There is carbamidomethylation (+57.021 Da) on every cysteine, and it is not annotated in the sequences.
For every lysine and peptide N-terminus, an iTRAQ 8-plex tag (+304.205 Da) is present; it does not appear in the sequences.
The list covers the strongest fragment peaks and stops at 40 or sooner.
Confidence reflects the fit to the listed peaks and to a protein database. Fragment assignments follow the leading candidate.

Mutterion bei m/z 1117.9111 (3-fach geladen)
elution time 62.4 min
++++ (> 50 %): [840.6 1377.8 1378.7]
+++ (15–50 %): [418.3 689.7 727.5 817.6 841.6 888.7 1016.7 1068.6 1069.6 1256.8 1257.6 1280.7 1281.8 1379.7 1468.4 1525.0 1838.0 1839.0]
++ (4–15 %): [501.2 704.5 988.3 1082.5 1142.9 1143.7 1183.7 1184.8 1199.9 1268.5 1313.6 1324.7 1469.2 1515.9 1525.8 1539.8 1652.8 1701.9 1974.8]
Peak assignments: y6 at 727.5, y7 +L at 840.6, y9 +LD at 1068.6, y10 +D at 1183.7, y11 +P at 1280.7, y12 +P at 1377.8, y12++ at 689.7, y22++ at 1268.5, y23++ +L at 1324.7, b1 +L at 418.3, b5 at 704.5, b6 +L at 817.6, b7 +A at 888.7, b8 +Q at 1016.7, b15 at 1838.0, b16++ +H at 988.3, b19++ +PPD at 1142.9, b21++ +LD at 1256.8, b22++ +L at 1313.6, b26++ at 1539.8, y7 isotope at 841.6, y9 isotope at 1069.6, y10 isotope at 1184.8, y12 isotope at 1378.7, b15 isotope at 1839.0
Peptide candidates:
1. LGGTALAQCFSQLGEHPPDLDLPENLVR - 0.99
Monoisotopic mass: 3350.7236 Da
Bond coverage: 13 of 27
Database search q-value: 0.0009
Order taken from the database: G2-A5, C9-E15, L20-D21, P23-L26, V27-R28

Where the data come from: The sample analysed here came from Rattus rattus. The sample: material: INS-1E insulinoma cells; strain: INS-1E. The peptides come from proteins digested with trypsin. The measurements used LTQ Orbitrap Velos as the mass spectrometer and CID for fragmentation. Fragment tolerance: 0.5 m/z.